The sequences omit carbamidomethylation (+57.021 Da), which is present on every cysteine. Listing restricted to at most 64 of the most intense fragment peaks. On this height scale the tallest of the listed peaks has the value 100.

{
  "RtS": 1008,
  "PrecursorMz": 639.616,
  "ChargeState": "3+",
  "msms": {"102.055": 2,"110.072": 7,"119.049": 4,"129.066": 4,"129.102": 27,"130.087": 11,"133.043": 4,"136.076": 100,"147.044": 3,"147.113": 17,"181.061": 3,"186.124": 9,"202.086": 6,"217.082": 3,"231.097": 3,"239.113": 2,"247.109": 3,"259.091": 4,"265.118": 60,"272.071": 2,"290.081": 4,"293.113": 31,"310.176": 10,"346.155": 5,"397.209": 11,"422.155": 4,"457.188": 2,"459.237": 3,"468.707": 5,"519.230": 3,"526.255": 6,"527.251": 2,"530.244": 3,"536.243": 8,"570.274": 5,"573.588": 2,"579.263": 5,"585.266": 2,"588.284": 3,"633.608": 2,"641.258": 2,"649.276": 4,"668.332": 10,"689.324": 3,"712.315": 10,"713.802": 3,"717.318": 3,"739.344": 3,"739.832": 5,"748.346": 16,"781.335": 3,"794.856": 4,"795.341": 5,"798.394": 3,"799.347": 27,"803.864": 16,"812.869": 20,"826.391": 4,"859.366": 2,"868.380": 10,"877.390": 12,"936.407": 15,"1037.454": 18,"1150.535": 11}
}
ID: YEECGKITHSGEESYK, probability 0.99
Mods: only the fixed ones; Elemental formula: C81H121N21O31S; Backbone bonds with an ion: 13 of 15; Residues whose order the peaks leave open: G5-K6, G11-E12
Annotated peaks: 102.055 is imm. E | 110.072 is imm. H | 129.102 is y1-H2O | 130.087 is y1-NH3 | 133.043 is imm. C(cam) | 136.076 is imm. Y | 147.113 is y1 | 186.124 is int. GK | 217.082 is int. ES | 231.097 is int. EE-CO | 239.113 is int. TH | 259.091 is int. EE | 265.118 is a2 | 272.071 is int. EC-H2O | 290.081 is int. EC | 293.113 is b2 | 310.176 is y2 | 346.155 is int. CGK | 397.209 is y3 | 422.155 is b3 | 459.237 is int. CGKI | 468.707 is y8^2 | 519.230 is y9^2 | 526.255 is y4 | 633.608 is precursor-H2O^3 | 668.332 is y12^2 | 712.315 is y6 | 739.344 is y13-H2O^2 | 739.832 is y13-NH3^2 | 748.346 is y13^2 | 781.335 is y7-H2O | 799.347 is y7 | 803.864 is y14-H2O^2 | 812.869 is y14^2 | 868.380 is y15-H2O^2 | 877.390 is y15^2 | 936.407 is y8 | 1037.454 is y9 | 1150.535 is y10

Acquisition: Sample conditions: run type: standard. Fragmentation: HCD. Source: synthetic peptides.